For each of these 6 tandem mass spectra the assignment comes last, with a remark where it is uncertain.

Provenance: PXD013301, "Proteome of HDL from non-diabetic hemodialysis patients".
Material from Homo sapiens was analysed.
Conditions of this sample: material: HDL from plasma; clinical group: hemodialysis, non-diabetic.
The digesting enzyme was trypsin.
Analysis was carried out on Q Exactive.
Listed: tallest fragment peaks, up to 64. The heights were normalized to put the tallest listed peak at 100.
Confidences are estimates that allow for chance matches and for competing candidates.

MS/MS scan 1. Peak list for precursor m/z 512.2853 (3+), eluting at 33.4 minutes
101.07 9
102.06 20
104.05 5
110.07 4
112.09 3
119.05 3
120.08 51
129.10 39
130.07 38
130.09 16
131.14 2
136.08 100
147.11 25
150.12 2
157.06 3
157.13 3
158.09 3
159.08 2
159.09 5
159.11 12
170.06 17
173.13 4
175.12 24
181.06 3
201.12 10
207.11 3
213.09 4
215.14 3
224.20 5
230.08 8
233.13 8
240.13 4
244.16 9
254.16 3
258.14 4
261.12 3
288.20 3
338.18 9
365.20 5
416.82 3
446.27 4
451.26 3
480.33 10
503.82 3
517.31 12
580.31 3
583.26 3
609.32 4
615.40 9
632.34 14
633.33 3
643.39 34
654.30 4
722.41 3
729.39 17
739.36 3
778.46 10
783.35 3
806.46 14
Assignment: RIPLYYPN(deam)AGLTR 0.99
PTMs: deamidation on N8 | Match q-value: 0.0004 | Species: Homo sapiens
Peak identities:
136.08 Y immonium
643.39 b5
175.12 y1
729.39 y7
632.34 y6
806.46 b6
517.31 y5
480.33 b4
778.46 a6
615.40 a5
365.20 y7++
446.27 y4
633.33 y11++
158.09 y1-NH3
112.09 R-NH3 immonium

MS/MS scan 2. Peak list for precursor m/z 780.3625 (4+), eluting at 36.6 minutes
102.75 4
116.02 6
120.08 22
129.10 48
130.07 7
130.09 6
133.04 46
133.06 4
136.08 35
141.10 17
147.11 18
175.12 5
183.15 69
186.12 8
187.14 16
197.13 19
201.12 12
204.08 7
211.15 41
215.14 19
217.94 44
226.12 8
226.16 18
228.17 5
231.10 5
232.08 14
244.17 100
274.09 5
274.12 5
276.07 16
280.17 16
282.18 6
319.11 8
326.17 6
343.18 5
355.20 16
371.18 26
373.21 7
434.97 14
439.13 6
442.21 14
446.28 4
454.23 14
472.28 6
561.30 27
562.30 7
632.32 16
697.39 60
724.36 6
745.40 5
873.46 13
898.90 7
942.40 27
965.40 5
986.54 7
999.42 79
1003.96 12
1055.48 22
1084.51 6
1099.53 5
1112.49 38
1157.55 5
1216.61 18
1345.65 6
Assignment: (cam)-KLFDYC(cam)DIPLC(cam)ASSSFDC(cam)GKPQVEPK 0.65; else K(cam)LFDYC(cam)DIPLC(cam)ASSSFDC(cam)GKPQVEPK 0.20; else other 0.15
Localization is not certain.
Species: Homo sapiens
Peak identities under the best match:
244.17 y2
999.42 b7
183.15 int. IP-CO
697.39 y6
129.10 y1-H2O
133.04 C(cam) immonium
211.15 int. IP
1112.49 b8
136.08 Y immonium
561.30 b4
371.18 int. PLC(cam)
120.08 F immonium
147.11 y1
226.16 y2-H2O
141.10 b2-H2O++
355.20 y3-H2O
276.07 int. C(cam)D
442.21 int. PLC(cam)A
232.08 int. C(cam)A
454.23 int. PQVE
1003.96 y18++
226.12 int. PQ
319.11 int. C(cam)AS
186.12 b1
204.08 int. C(cam)A-CO
373.21 y3
898.90 y16++
282.18 b2-NH3
130.09 y1-NH3
1084.51 a8
439.13 int. DYC(cam)
472.28 y4
724.36 b5
326.17 int. DIP
1157.55 y10
274.12 int. LC(cam)
446.28 b3

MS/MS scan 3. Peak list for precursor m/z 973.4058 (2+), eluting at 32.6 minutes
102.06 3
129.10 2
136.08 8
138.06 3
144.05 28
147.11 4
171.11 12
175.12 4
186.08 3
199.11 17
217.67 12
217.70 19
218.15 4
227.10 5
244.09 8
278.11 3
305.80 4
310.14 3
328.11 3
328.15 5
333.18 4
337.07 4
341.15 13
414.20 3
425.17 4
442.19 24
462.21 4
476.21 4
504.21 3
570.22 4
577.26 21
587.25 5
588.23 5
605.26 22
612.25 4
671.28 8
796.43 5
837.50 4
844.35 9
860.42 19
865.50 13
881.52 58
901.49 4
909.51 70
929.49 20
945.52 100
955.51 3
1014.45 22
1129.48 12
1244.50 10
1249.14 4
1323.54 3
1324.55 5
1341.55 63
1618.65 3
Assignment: TPENYPN(deam)DGLTMNYC(cam)R 0.99
PTMs: deamidation on N7 and carbamidomethylation on C15 | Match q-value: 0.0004 | Species: Homo sapiens
Peak identities:
1341.55 y11
442.19 b4
605.26 b5
1014.45 y8
577.26 a5
199.11 b2
341.15 int. PEN
1129.48 y9
171.11 a2
1244.50 y10
844.35 y6
671.28 y11++
136.08 Y immonium
587.25 b5-H2O
328.15 b3
588.23 b5-NH3
612.25 y4
425.17 b4-NH3
175.12 y1
310.14 b3-H2O
504.21 int. PENY
328.11 int. PN(deam)D
1323.54 y11-H2O
1618.65 y13
414.20 a4
102.06 E immonium

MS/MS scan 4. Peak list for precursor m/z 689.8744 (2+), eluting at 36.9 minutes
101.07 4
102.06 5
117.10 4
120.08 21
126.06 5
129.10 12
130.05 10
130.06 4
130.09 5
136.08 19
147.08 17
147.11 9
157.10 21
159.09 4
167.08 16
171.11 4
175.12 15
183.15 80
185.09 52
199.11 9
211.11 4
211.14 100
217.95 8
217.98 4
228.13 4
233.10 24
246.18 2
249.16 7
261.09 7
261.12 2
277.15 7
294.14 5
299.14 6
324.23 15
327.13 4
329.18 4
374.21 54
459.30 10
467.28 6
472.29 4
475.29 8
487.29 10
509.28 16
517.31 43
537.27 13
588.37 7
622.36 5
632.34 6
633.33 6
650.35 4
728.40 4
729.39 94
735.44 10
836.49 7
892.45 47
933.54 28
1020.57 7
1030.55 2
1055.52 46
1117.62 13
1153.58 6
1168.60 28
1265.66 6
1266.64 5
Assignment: IPLYYPN(deam)AGLTR 0.99
PTMs: deamidation on N7 | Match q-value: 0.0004 | Species: Homo sapiens
Peak identities:
211.14 b2
729.39 y7
183.15 a2
374.21 int. PLY
892.45 y8
1055.52 y9
517.31 y5
1168.60 y10
136.08 Y immonium
175.12 y1
324.23 b3
537.27 int. PLYY
459.30 a4
487.29 b4
249.16 int. LY-CO
277.15 int. LY
1265.66 y11
299.14 int. YY-CO
632.34 y6
633.33 y11++
622.36 a5
171.11 int. GL
327.13 int. YY
650.35 b5

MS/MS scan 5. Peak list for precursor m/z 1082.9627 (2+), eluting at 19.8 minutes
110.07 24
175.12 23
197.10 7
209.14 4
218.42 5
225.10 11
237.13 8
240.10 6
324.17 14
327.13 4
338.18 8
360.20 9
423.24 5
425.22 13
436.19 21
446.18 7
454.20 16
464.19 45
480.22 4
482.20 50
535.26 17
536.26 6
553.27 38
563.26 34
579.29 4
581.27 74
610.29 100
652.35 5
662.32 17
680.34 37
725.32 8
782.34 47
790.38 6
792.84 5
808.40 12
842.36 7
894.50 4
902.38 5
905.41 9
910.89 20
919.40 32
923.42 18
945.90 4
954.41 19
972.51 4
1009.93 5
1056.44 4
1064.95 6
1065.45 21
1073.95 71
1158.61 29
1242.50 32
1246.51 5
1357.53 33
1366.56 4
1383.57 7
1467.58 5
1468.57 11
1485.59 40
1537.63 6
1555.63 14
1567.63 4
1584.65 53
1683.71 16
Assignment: EQSHVVQDC(cam)YHGDGQSYR 0.99
PTMs: carbamidomethylation on C9 | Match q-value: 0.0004 | Species: Homo sapiens
Peak identities:
610.29 y5
581.27 b5
1073.95 precursor-H2O++
1584.65 y13
482.20 b4
782.34 y7
464.19 b4-H2O
1485.59 y12
553.27 y4
680.34 b6
563.26 b5-H2O
1357.53 y11
919.40 y8
1242.50 y10
110.07 H immonium
175.12 y1
1065.45 b9-H2O
910.89 y15++
954.41 y16++
923.42 b8
535.26 y4-H2O
662.32 b6-H2O
1683.71 y14
454.20 a4
324.17 int. SHV
1555.63 b13
425.22 y3
808.40 b7
1468.57 y12-NH3
225.10 int. SH
905.41 b8-H2O
725.32 y6
338.18 y2
237.13 int. HV
197.10 int. SH-CO
1383.57 b11
842.36 y14++
1537.63 b13-H2O
240.10 b2-H2O
790.38 b7-H2O
1467.58 y12-H2O
1246.51 b10
652.35 a6
792.84 y13++
902.38 y8-NH3
1009.93 y17-NH3++
423.24 int. SHVV
1567.63 y13-NH3
209.14 int. HV-CO
945.90 y16-NH3++
1366.56 b11-NH3
327.13 b3-H2O

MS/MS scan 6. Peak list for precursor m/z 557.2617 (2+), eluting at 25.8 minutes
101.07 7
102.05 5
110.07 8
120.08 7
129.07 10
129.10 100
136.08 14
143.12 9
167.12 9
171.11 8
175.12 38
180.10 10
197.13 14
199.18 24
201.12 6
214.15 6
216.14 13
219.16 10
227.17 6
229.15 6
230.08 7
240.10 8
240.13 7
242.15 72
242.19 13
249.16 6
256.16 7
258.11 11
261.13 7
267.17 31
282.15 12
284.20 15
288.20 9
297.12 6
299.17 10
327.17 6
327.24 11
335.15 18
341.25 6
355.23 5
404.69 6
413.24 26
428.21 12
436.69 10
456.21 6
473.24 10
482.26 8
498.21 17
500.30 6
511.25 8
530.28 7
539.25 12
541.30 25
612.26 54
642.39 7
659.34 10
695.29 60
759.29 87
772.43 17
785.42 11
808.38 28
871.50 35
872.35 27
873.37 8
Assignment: AGLIM(ox)NYC(cam)R 0.99
PTMs: oxidation on M5 and carbamidomethylation on C8 | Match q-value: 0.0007 | Species: Homo sapiens
Peak identities:
759.29 y5
242.15 b3
695.29 y5-CH4SO
612.26 y4
175.12 y1
808.38 y6-CH4SO
335.15 y2
498.21 y3
284.20 int. GLI
136.08 Y immonium
327.24 a4
436.69 y6++
129.07 b2
101.07 a2
404.69 y6-CH4SO++
214.15 a3
355.23 b4